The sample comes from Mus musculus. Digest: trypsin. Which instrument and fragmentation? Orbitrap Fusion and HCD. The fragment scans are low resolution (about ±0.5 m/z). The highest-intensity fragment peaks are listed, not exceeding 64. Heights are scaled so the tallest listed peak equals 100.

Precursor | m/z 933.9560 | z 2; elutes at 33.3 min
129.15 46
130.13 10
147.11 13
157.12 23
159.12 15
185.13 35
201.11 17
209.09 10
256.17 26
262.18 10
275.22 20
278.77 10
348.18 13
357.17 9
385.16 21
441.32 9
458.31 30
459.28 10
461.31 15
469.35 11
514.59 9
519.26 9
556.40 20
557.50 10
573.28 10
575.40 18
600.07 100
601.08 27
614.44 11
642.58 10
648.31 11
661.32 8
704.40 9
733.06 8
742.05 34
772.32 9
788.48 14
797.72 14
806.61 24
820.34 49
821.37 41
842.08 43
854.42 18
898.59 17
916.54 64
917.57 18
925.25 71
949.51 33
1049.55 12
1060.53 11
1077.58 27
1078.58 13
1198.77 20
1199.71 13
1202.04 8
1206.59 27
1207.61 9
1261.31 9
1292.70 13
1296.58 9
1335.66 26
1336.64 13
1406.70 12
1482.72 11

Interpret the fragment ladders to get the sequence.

A precursor at m/z 933.9560 with charge 2+ means a neutral mass of 1865.897 Da.

y ions in order from the C-terminus, measured from water plus a proton (19.018):
y1 147.11: +128.09 = K/Q
y2 275.22: +128.11 = K/Q
y3 461.31: +186.09 = W
y4 575.40: +114.09 = N
y5 704.40: +129.00 = E
y7 949.51: +245.11 = a mass that would fit M + N
y8 1077.58: +128.07 = K/Q
y9 1206.59: +129.01 = E
y10 1335.66: +129.07 = E
y11 1482.72: +147.06 = F
From the last y ion to the intact peptide (MH+): 384.18 = an open gap

b series, read from the N-terminus, beginning at a proton (1.007):
b2 185.13: +184.12 = a mass that would fit A + L/I, or P + S
b3 256.17: +71.04 = A
b4 385.16: +128.99 = E
b6 661.32: +276.16 = a mass that would fit E + F, or E + M(+15.99), or L/I + Y
b? 1049.55: +388.23 = an open gap
b? 1292.70: +243.15 = a mass that would fit D + K/Q, or E + N, or G + W, or R + S
b? 1406.70: +114.00 = N
From: last b ion; to: whole peptide (MH+ - H2O); difference: 442.19 = an open gap

b 1049.55 plus y 949.51 differs from the neutral mass plus two protons by 131.15 = M
b 1049.55 plus y 704.40 differs from the neutral mass plus two protons by 113.96 = N

Result: <gap 184.12>AEFEE(K/Q)MNENW(K/Q)(K/Q), incomplete where a mass is shown.

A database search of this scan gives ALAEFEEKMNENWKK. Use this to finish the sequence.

184.12: AL, 184.121 by calculation
Its calculated mass is 1865.898 Da, and the precursor gives 1865.897.

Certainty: 99%
Peaks accounted for: y1 at 147.11, y2 at 275.22, y3 at 461.31, y4 at 575.40, y5 at 704.40, y7 at 949.51, y8 at 1077.58, y9 at 1206.59, y10 at 1335.66, y11 at 1482.72, y11^2+ at 742.05, y12^2+ at 806.61, y13^2+ at 842.08, y14^2+ at 898.59, b2 at 185.13, b3 at 256.17, b4 at 385.16, b6 at 661.32, b9 at 1049.55, b11 at 1292.70, b12 at 1406.70, y1-H2O at 129.15, y8-NH3 at 1060.53, b7-H2O at 772.32, a2 at 157.12, a4 at 357.17, prec-H2O^2+ at 925.25, imm W at 159.12, y8 isotope at 1078.58, y9 isotope at 1207.61, y10 isotope at 1336.64